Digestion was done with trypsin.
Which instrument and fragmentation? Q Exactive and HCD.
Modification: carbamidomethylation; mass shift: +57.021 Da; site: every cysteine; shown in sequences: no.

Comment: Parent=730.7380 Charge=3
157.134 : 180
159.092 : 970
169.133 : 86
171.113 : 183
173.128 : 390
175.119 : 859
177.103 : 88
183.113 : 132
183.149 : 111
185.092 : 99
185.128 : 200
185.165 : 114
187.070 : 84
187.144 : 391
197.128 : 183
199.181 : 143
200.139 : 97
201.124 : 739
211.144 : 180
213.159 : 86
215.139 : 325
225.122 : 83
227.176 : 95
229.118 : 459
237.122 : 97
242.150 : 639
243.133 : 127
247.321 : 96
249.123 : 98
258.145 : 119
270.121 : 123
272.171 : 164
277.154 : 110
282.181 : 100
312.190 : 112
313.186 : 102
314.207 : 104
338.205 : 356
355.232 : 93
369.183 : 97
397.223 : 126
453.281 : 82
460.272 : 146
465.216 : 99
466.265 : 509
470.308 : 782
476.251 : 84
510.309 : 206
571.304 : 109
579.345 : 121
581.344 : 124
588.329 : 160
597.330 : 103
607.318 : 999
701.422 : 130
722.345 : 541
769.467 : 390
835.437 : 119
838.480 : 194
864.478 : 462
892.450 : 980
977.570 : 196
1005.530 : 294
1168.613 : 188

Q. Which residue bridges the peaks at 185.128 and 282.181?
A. They sit 97.053 apart, and that matches proline (P) (residue mass 97.053).

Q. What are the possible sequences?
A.
1) ALPLWLSLQYLGLDGFVER [99%]

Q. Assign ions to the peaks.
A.
607.318,y5
892.450,y8
159.092,imm. W
175.119,y1
722.345,y6
1005.530,y9
510.309,int LPLW
185.128,b2
157.134,a2
397.223,int PLW
581.344,b5
835.437,y7
314.207,int LSL
282.181,b3